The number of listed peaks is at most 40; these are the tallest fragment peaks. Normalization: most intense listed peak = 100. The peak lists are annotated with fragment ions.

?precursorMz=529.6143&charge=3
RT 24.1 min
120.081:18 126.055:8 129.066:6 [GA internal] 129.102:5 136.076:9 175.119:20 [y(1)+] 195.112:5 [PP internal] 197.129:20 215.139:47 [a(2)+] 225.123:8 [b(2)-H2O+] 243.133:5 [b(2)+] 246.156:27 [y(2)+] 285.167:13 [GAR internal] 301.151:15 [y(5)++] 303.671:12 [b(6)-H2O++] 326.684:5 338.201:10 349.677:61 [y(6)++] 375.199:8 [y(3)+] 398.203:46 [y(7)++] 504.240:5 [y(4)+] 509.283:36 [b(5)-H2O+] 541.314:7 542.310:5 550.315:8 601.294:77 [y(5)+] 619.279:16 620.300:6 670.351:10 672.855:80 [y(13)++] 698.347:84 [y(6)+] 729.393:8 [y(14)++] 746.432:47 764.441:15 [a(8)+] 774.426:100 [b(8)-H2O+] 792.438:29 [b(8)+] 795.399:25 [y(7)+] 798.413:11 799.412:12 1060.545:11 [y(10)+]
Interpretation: ELGARPPAPPPEEAR
Confidence: 99%
Explained intensity: 79%
Measured neutral mass: 1585.821 Da

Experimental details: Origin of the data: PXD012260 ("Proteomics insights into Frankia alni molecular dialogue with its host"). The origin of the sample is Frankia alni ACN14a. Proteins were proteolysed with trypsin. These spectra were measured on Q Exactive.